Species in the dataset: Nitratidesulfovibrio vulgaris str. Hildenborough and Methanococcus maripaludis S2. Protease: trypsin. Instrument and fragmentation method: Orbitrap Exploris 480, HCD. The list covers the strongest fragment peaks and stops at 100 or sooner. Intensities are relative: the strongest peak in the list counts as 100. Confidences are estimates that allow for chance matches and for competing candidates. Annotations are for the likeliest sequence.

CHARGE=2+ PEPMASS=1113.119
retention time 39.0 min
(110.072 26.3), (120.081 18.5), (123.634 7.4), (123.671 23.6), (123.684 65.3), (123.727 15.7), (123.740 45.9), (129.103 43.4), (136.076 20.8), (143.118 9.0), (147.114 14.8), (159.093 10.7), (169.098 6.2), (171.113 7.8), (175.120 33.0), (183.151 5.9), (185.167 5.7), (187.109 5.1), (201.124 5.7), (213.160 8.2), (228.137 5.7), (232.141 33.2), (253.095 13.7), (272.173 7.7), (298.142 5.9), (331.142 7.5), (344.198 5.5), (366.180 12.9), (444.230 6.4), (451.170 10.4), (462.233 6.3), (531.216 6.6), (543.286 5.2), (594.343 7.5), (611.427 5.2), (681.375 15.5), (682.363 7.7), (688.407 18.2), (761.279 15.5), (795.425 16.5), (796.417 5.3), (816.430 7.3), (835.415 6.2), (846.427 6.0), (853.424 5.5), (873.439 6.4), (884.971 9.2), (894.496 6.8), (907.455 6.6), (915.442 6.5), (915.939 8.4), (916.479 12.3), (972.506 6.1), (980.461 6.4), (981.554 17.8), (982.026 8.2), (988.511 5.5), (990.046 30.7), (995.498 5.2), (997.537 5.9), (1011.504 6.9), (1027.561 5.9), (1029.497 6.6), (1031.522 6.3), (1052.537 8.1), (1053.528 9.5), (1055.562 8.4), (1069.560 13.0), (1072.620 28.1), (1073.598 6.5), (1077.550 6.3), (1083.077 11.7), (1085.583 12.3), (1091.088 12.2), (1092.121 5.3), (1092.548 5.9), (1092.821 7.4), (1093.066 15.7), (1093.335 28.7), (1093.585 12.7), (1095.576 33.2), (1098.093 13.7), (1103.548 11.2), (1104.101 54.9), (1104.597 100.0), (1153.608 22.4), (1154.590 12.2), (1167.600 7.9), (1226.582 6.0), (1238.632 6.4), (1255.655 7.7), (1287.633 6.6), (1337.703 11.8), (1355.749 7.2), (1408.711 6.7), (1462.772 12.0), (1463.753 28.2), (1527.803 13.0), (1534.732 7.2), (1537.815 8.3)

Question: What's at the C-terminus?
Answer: Arginine [R].

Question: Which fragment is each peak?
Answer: y1 +R (175.12), y2 +G (232.14), y4 +TE (462.23), y6 +LI (688.41), y9 +RVE (1072.62), y15^2+ (884.97), y17^2+ +PL (990.05), b3 +VFP (344.20), b5 +LH (594.34), b6 +S (681.38), b10 (1153.61), b13 +RVE (1537.82), b17^2+ (997.54), y13-17 (1527.80), precursor-18^2+ (1104.10), precursor-17^2+ (1104.60), H immonium (110.07), F immonium (120.08)

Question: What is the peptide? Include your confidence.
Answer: VFPLHSPFIDRVELITEGR, high

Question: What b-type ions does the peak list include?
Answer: b3, b5, b6, b10, b13 and b17.

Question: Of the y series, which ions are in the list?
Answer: y1, y2, y4, y6, y9, y15 and y17.